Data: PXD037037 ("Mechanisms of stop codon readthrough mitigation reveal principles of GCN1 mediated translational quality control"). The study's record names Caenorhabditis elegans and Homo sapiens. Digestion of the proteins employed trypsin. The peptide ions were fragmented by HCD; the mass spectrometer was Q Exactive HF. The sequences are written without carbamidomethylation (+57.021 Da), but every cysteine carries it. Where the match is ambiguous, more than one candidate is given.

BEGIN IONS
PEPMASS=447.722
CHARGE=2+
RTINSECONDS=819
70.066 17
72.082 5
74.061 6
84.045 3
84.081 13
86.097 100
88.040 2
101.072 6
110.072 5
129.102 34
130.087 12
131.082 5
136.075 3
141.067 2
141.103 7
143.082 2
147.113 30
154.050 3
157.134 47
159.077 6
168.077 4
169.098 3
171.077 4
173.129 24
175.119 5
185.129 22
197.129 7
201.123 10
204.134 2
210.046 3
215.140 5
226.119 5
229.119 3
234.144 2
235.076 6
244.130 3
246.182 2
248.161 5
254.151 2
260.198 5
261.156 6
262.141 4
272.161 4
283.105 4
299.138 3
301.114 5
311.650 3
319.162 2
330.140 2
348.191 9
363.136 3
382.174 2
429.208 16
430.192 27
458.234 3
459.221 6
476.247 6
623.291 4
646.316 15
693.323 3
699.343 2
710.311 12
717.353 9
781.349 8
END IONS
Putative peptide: LASM(ox)QSNK
Chance of being right: 99%
Not ruled out: none close
PTMs: oxidation on M4
Elemental formula: C35H63N11O14S
Intensity explained: 64%
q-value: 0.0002
Organism: Caenorhabditis elegans
Neutral mass: 893.429 Da
Marked peaks: {"84.045": "Q-NH3 immonium", "84.081": "K-NH3 immonium", "86.097": "L/I immonium", "101.072": "Q immonium", "129.102": "y1-H2O", "130.087": "y1-NH3", "131.082": "int AS-CO", "141.067": "int AS-H2O", "147.113": "y1", "157.134": "a2", "159.077": "int AS", "185.129": "b2", "235.076": "int SM(ox)", "244.130": "y2-NH3", "254.151": "b3-H2O", "261.156": "y2", "272.161": "b3", "330.140": "int QSN", "348.191": "y3", "363.136": "int SM(ox)Q", "382.174": "y7-H2O^2+", "458.234": "y4-H2O", "459.221": "y4-NH3", "476.247": "y4", "646.316": "y6-CH4SO", "710.311": "y6", "717.353": "y7-CH4SO", "781.349": "y7"}